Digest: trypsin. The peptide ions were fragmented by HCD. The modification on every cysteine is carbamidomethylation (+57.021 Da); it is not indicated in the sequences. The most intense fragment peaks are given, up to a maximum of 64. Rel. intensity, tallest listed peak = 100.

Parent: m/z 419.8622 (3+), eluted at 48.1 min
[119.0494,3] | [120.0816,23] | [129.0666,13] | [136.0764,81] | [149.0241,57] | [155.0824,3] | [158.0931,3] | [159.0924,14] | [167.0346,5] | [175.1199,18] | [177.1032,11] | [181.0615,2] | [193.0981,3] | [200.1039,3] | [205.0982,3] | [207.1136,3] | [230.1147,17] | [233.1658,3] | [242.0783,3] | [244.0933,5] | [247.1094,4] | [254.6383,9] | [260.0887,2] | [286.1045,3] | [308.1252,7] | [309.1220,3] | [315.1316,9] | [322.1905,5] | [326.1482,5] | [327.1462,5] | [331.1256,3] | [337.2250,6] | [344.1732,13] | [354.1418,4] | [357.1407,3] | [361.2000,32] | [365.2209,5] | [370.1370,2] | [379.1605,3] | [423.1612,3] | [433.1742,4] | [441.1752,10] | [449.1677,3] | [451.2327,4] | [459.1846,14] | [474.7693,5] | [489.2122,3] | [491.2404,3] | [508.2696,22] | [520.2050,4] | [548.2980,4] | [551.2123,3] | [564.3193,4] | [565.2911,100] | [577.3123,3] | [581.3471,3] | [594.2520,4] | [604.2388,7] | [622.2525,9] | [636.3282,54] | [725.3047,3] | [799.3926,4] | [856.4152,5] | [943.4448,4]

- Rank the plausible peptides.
  AGADSGYAGFWR
Reliability: 99%
Alternatives: nothing close

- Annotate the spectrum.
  [(120.0816, "imm. F"), (129.0666, "b(2)"), (136.0764, "imm. Y"), (158.0931, "y(1)-NH3"), (159.0924, "imm. W"), (175.1199, "y(1)"), (177.1032, "GF-CO internal"), (200.1039, "b(3)"), (205.0982, "GF internal"), (242.0783, "DSG-H2O internal"), (244.0933, "GAD internal"), (254.6383, "y(3)++"), (260.0887, "DSG internal"), (308.1252, "SGY internal"), (315.1316, "b(4)"), (331.1256, "GADS internal"), (344.1732, "y(2)-NH3"), (361.2000, "y(2)"), (379.1605, "SGYA internal"), (441.1752, "b(6)-H2O"), (459.1846, "b(6)"), (491.2404, "y(3)-NH3"), (508.2696, "y(3)"), (565.2911, "y(4)"), (594.2520, "a(7)"), (604.2388, "b(7)-H2O"), (622.2525, "b(7)"), (636.3282, "y(5)"), (799.3926, "y(6)"), (856.4152, "y(7)"), (943.4448, "y(8)")]